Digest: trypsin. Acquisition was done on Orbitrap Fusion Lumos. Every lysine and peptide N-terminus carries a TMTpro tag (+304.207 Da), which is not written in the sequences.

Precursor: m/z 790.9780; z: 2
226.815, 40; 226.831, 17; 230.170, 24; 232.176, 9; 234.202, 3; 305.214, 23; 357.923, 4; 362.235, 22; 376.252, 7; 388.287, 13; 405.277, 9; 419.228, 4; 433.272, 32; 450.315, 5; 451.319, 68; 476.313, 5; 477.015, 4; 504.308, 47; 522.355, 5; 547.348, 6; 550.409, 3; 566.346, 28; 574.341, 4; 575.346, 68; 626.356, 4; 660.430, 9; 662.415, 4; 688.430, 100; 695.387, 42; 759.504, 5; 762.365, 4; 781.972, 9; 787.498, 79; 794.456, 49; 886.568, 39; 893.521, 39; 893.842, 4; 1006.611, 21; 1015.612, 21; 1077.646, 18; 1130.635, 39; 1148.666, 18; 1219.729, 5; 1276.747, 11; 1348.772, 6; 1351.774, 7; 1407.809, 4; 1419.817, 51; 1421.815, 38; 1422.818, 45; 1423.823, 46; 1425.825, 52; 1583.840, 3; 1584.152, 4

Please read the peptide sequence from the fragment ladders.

Precursor m/z = 790.9780, charge = 2+, neutral mass = 1579.941 Da.

y series | from C-terminus | start H2O + H+ (19.018):
y1 451.319: +432.301 = K(+304.21)
y2 566.346: +115.027 = D
y3 695.387: +129.041 = E
y4 794.456: +99.069 = V
y5 893.521: +99.065 = V
y6 1006.611: +113.090 = L/I
y7 1077.646: +71.035 = A
y9 1219.729: +142.083 = maybe A + A
Final y -> MH+: 361.22 = G with the terminal +304.21

Beginning at a proton (1.007), read the b ions from the N-terminus:
b1 362.235: +361.228 = G with the terminal +304.21
b2 433.272: +71.037 = A
b3 504.308: +71.036 = A
b4 575.346: +71.038 = A
b5 688.430: +113.084 = L/I
b6 787.498: +99.068 = V
b7 886.568: +99.070 = V
b8 1015.612: +129.044 = E
b9 1130.635: +115.023 = D
What remains between the final b ion and the whole peptide (MH+, less water)? 432.30 = K(+304.21)

So the match is GAAALVVEDK, and its mass works out to 1579.943 Da. These steps cannot tell L from I.

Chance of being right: 0.99
Assignments:
451.319: y1
566.346: y2
695.387: y3
794.456: y4
893.521: y5
1006.611: y6
1077.646: y7
1219.729: y9
362.235: b1
433.272: b2
504.308: b3
575.346: b4
688.430: b5
787.498: b6
886.568: b7
1015.612: b8
1130.635: b9
405.277: a2
476.313: a3
547.348: a4
660.430: a5
759.504: a6
781.972: precursor-H2O^2+
305.214: tag ion